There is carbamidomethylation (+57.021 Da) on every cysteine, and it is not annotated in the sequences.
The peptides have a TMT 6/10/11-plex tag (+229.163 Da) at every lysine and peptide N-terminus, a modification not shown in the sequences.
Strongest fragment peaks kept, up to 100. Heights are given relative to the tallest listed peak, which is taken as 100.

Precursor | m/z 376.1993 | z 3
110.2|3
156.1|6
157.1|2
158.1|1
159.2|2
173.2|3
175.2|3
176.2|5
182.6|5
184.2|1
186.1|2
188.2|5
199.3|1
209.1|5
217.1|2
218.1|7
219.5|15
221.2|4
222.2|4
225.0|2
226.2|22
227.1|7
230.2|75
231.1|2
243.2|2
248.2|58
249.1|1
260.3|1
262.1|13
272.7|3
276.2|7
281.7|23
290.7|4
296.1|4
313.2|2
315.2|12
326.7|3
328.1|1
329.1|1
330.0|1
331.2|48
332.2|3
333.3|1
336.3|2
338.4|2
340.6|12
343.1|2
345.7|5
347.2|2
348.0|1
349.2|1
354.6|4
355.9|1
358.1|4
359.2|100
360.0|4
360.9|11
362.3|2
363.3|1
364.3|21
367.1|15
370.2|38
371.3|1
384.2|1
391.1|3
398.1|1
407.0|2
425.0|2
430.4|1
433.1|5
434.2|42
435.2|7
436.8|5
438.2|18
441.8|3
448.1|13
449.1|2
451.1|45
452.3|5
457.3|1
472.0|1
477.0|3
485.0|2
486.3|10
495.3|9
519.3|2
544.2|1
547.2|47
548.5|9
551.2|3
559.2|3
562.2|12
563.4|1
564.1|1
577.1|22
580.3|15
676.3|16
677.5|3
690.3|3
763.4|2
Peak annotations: y1 at 156.1, y4^2+ at 226.2, y5-18^2+ at 281.7, y5^2+ at 290.7, y6^2+ at 347.2, y3 at 364.3, precursor-18^3+ at 370.2, b2 at 434.2, b2 13C at 435.2, y4 at 451.1, y4 13C at 452.3, b7^2+ at 486.3, b3 at 547.2, y5 at 580.3, b4 at 676.3, b4 13C at 677.5, b5 at 763.4
Top candidate: FGLESHAH
Reliability: 0.99
Formula: C48[13C]4H76N13[15N]O14
Calculated monoisotopic mass: 1125.5770 Da
Share of listed intensity explained: 33%
Cleavages seen: 5 of 7
Residues the ladder does not order: F1-G2, H6-A7

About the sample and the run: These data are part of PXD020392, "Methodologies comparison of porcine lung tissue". The sample analysed here came from Sus scrofa domesticus. The sample: material: lung tissue; tmt mix: control and hydrogen sulfide inhalation lung samples; fraction: fraction 4. Proteins were proteolysed with trypsin. Peptides were fragmented with CID and the spectra were recorded on Orbitrap Fusion Lumos. Fragment tolerance: 0.5 m/z.